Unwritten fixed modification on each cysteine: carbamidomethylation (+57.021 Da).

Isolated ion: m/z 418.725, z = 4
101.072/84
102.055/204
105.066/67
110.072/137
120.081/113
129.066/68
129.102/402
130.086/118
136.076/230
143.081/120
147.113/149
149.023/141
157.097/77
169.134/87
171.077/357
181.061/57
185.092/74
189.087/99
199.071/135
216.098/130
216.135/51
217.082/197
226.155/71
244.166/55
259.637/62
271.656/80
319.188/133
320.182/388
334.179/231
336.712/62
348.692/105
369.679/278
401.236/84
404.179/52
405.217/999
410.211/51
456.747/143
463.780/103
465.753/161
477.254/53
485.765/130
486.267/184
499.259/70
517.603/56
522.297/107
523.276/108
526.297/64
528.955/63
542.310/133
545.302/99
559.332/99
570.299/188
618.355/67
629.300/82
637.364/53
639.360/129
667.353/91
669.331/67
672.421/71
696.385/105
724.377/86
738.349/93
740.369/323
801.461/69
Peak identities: 101.072 = imm(Q); 102.055 = imm(E); 129.102 = y1-H2O; 130.086 = y1-NH3; 147.113 = y1; 199.071 = b2-NH3; 216.098 = b2; 271.656 = y4-NH3++; 336.712 = y5++; 401.236 = y6++; 456.747 = y7-H2O++; 465.753 = y7++; 486.267 = y11+++; 522.297 = y8++; 528.955 = y12+++; 542.310 = y4-NH3; 559.332 = y4; 629.300 = b5; 672.421 = y5; 724.377 = b6-H2O; 801.461 = y6
Suggested sequence: SQREQIEELQRQK, very high, 99%
Mods: none
Chemical formula: C68H118N24O25
Monoisotopic mass: 1670.8700 Da
Taxon: Homo sapiens
Measured neutral mass: 1670.871 Da

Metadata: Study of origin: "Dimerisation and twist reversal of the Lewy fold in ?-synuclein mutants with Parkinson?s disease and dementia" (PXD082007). Organism: Homo sapiens. Sample details: material: brain; extract: sarkosyl-insoluble fraction; method: label-free LC-MS/MS, Q Exactive Plus. The protease here was trypsin. Precursor fragmentation: HCD.